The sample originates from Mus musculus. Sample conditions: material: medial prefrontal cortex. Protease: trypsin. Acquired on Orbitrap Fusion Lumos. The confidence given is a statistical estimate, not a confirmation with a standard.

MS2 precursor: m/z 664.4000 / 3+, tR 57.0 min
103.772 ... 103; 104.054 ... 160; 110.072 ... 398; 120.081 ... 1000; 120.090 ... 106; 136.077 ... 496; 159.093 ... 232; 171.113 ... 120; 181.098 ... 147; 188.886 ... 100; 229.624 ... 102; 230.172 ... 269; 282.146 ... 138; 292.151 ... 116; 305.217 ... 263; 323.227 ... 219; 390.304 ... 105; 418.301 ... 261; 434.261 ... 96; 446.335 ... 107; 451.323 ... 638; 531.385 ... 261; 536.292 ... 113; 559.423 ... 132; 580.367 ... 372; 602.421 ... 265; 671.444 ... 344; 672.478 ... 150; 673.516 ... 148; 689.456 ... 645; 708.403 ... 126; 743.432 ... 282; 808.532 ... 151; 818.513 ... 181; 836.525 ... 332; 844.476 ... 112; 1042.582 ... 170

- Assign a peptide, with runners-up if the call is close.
  (+304.21)-LLASFIPTTYEK(+304.21)
Confidence in the match: high, 99%

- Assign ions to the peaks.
  F immonium at 120.08, Y immonium at 136.08, tag ion at 305.22, a1 at 390.30, b1 at 418.30, y1 at 451.32, b2 at 531.39, y2 at 580.37, b3 at 602.42, b4-H2O at 671.44, b4 at 689.46, y3 at 743.43, a5 at 808.53, b5-H2O at 818.51, b5 at 836.53, y4 at 844.48, y6 at 1042.58